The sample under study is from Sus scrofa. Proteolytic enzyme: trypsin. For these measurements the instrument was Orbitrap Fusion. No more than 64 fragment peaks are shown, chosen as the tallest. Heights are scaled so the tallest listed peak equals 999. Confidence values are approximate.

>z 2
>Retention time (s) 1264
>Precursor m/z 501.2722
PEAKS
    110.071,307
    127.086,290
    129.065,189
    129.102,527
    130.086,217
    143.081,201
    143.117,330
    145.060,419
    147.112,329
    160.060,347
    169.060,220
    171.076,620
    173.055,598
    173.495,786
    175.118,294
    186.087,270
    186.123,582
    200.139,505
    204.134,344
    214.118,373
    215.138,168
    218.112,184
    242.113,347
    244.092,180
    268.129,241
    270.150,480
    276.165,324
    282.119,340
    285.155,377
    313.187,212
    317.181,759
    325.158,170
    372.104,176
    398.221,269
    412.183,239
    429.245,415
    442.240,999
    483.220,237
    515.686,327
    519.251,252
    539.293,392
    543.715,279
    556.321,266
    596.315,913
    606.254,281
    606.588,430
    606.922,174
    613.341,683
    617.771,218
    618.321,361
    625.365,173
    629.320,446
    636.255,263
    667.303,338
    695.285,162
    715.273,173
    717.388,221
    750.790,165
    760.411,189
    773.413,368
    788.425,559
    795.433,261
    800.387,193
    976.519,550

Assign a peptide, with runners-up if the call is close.
NVAVVAGDTR
Estimated probability: 99%

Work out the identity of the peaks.
175.118 → y1
276.165 → y2
519.251 → y5
618.321 → y6
717.388 → y7
788.425 → y8
214.118 → b2
285.155 → b3
268.129 → b3-NH3
186.123 → a2

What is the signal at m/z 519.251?
The annotation at m/z 519.251 is y5, which stands for the last 5 residues (AGDTR), charge 1+.